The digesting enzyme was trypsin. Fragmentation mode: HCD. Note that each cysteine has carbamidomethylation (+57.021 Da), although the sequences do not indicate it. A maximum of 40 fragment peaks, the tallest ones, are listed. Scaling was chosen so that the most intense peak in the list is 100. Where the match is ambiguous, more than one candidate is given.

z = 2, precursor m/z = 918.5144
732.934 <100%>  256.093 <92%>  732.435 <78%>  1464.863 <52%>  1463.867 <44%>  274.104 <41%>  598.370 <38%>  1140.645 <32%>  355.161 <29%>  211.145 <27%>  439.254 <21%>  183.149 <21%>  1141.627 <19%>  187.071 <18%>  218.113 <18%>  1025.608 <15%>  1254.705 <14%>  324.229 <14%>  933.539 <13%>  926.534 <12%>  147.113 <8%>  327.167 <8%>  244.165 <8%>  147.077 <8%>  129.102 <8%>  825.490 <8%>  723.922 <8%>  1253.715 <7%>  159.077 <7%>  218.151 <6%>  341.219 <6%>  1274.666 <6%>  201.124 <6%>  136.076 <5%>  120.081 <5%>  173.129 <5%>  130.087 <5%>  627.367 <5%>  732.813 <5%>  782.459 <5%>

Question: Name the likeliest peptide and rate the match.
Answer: DASVPLIDVTNLPTPRK
Chance of being right: 0.99

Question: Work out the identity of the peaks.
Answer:
- 129.102: y1-18
- 130.087: y1-17
- 147.113: y1
- 159.077: a2
- 173.129: int. VT-28
- 183.149: int. PL-28
- 187.071: b2
- 201.124: int. VT
- 211.145: int. PL
- 256.093: b3-18
- 274.104: b3
- 324.229: int. PLI
- 355.161: b4-18
- 439.254: int. PLID
- 598.370: y5
- 627.367: y11^2
- 723.922: y13-17^2
- 732.435: y13^2
- 732.934: y13^2+i
- 825.490: y7
- 926.534: y8
- 1025.608: y9
- 1140.645: y10
- 1253.715: y11
- 1463.867: y13
- 1464.863: y13+i

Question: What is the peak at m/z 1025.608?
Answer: m/z 1025.608: y9, the last 9 residues (VTNLPTPRK), charge 1+.

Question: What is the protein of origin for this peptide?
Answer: Exocyst complex component 4 (EXOC4, Q96A65), residues 224 to 240.